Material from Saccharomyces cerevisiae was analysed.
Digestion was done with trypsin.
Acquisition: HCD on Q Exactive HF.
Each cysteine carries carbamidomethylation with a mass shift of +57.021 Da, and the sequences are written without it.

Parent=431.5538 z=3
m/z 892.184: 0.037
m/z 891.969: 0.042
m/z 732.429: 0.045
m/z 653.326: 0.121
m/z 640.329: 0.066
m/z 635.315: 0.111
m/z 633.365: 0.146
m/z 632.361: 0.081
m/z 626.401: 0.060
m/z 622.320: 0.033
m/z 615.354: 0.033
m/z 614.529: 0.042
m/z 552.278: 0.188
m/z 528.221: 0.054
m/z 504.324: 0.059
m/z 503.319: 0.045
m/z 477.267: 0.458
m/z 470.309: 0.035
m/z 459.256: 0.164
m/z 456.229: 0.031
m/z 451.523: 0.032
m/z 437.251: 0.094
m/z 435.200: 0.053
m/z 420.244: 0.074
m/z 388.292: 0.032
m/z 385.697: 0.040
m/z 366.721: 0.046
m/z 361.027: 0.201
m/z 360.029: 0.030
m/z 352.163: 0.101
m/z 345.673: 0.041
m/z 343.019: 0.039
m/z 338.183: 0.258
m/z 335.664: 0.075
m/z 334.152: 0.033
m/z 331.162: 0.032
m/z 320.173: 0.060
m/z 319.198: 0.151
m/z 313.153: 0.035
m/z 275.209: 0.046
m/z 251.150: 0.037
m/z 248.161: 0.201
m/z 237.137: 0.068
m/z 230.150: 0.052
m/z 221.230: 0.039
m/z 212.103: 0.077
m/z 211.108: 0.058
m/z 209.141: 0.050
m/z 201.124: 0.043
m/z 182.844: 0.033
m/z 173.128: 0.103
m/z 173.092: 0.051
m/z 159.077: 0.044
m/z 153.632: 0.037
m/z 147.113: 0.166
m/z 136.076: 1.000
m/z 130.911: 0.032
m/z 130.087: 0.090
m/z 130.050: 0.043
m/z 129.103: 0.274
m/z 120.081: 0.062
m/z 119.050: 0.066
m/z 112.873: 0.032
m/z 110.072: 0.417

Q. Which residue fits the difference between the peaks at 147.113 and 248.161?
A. The residue mass of threonine (T) is 101.048, which matches the gap of 101.048.

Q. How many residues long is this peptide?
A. Residue count: 12.

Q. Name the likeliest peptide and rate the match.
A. SLHVDTYGTATK
Estimated confidence: confident, 99%

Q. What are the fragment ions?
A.
147.11,y1
248.16,y2
319.20,y3
420.24,y4
477.27,y5
640.33,y6
201.12,b2
338.18,b3
437.25,b4
552.28,b5
653.33,b6
129.10,y1-H2O
130.09,y1-NH3
230.15,y2-H2O
459.26,y5-H2O
622.32,y6-H2O
320.17,b3-H2O
635.32,b6-H2O
173.13,a2
159.08,int GT
173.09,int TA
209.14,int HV-CO
237.14,int HV
251.15,int LH
331.16,int GTAT
352.16,int HVD
110.07,imm H
136.08,imm Y

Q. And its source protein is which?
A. S-adenosylmethionine synthase 2 (SAM2, P19358), residues 318 to 329; the same sequence is also encoded elsewhere (other genes: 1).

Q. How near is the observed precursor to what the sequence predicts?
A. The m/z calculates to 431.5542, so the error is -1.0 ppm.

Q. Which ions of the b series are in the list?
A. b2, b3, b4, b5 and b6.